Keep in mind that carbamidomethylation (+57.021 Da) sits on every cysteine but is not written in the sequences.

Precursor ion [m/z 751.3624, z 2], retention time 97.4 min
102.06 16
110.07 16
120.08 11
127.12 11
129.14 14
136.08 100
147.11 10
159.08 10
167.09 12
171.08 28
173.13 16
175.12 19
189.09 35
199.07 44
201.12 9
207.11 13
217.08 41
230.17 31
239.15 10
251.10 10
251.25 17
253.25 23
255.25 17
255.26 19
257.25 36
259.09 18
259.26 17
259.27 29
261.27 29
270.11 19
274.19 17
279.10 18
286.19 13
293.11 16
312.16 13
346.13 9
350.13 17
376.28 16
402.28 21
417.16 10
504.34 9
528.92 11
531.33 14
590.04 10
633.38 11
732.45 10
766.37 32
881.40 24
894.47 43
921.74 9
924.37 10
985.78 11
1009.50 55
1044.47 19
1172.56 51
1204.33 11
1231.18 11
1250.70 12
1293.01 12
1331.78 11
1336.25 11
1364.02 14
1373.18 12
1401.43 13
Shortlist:
1. ESIYDAYEEVRK (prob. 0.99)
PTMs: none; Elemental formula: C66H100N16O24; Calculated monoisotopic mass: 1500.7096 Da; Mass error: +0.4 ppm; Matched intensity: 38%; Backbone bonds with an ion: 7 of 11; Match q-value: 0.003; Source protein: ADF-H domain-containing protein (MGAL_10B009277, A0A8B6CEA7); Position in protein: 7-18; Taxon: Mytilus galloprovincialis; Precursor neutral mass: 1500.710 Da; Order not fixed by the main ion series: E1-S2, A6-E8, V10-R11
Peak annotations: 102.06: a_1; 136.08: immonium Y; 147.11: y_1; 189.09: a_2; 199.07: b_2-H2O; 217.08: b_2; 286.19: y_2-NH3; 312.16: b_3-H2O; 350.13: internal YDA; 402.28: y_3; 531.33: y_4; 894.47: y_7; 1009.50: y_8; 1172.56: y_9

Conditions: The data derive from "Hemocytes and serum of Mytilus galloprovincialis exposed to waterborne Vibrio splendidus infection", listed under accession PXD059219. In terms of species, the sample is from Mytilus galloprovincialis. Enzyme: trypsin. Which instrument? LTQ Orbitrap Elite.